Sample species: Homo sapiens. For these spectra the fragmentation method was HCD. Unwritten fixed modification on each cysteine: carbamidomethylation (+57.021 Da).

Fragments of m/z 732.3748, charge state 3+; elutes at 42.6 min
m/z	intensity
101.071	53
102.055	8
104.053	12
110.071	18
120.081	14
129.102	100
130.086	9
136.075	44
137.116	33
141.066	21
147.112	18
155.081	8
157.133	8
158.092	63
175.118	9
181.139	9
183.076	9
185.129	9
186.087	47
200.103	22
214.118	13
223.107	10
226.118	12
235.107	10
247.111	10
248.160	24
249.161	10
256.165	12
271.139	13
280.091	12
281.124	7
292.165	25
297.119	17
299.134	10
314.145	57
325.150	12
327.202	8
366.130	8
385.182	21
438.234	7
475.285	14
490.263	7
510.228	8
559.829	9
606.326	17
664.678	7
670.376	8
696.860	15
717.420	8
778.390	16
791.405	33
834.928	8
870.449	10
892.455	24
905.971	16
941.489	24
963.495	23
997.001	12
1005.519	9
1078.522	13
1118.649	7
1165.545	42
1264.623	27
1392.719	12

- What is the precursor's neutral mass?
  The value is 2194.103 Da, the product of (m/z − 1.00728) and 3.

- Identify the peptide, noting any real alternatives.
  NAQAAALYKVSDATGQMNLTK
How sure: high
Other candidates: none

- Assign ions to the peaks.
  imm Q	101.071
imm M	104.053
y1-H2O	129.102
y1-NH3	130.086
imm Y	136.075
y1	147.112
int(AL-CO)	157.133
a2	158.092
int(AL)	185.129
b2	186.087
int(AQ)	200.103
int(AAA)	214.118
y2	248.160
int(AAL)	256.165
int(AQA)	271.139
int(YK)	292.165
b3-NH3	297.119
b3	314.145
int(AAAL)	327.202
b4	385.182
y4	475.285
b6-NH3	510.228
y5	606.326
y13²⁺	696.860
y14²⁺	778.390
y7	791.405
y15²⁺	834.928
y16²⁺	870.449
y8	892.455
y17²⁺	905.971
y18²⁺	941.489
y9	963.495
y19-NH3²⁺	997.001
y19²⁺	1005.519
y10	1078.522
y11	1165.545
y12	1264.623
y13	1392.719

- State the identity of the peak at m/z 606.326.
  m/z: 606.326 | Ion: y5 | Description: the last 5 residues (MNLTK), charge 1+

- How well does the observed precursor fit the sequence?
  Expected m/z 732.3757; deviation -1.2 ppm.

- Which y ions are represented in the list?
  y1, y2, y4, y5, y7, y8, y9, y10, y11, y12, y13, y14, y15, y16, y17, y18 and y19.